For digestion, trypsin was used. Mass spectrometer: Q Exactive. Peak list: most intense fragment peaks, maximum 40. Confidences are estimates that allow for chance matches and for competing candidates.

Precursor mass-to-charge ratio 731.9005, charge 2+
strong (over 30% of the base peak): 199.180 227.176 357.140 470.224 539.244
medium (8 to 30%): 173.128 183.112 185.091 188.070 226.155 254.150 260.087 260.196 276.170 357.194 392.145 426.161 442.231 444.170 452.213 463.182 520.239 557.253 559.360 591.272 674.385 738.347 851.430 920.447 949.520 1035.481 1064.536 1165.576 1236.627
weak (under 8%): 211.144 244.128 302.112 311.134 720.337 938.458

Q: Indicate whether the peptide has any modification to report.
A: No, nothing to report.

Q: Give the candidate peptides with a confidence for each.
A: IIATDFQDWLLK (firm)

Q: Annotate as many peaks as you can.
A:
m/z 199.180: a2
m/z 227.176: b2
m/z 260.196: y2
m/z 559.360: y4
m/z 674.385: y5
m/z 949.520: y7
m/z 1064.536: y8
m/z 1165.576: y9
m/z 1236.627: y10